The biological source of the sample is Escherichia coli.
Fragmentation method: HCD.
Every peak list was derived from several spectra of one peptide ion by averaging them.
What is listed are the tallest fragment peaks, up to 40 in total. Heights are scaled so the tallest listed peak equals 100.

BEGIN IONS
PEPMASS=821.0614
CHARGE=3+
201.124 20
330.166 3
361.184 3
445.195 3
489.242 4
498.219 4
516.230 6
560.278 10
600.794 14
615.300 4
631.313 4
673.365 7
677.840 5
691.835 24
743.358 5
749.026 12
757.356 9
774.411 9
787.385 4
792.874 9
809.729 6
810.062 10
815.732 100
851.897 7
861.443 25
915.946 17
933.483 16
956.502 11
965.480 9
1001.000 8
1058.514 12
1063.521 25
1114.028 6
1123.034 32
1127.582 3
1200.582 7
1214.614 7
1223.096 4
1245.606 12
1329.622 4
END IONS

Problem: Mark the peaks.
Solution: 1063.521 is y(10), 861.443 is y(8), 201.124 is b(2), 600.794 is y(11)(2+), 560.278 is y(5), 774.411 is y(7), 1200.582 is y(11), 673.365 is y(6), 516.230 is b(5), 498.219 is b(5)-H2O, 787.385 is y(21)(3+), 489.242 is y(4), 615.300 is b(6), 1329.622 is y(12), 445.195 is b(4), 361.184 is y(3), 330.166 is b(3)

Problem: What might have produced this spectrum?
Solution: TVEDAVKEM(ox)LEHMASTLAQGER
Confidence: 98%
Also possible: none in contention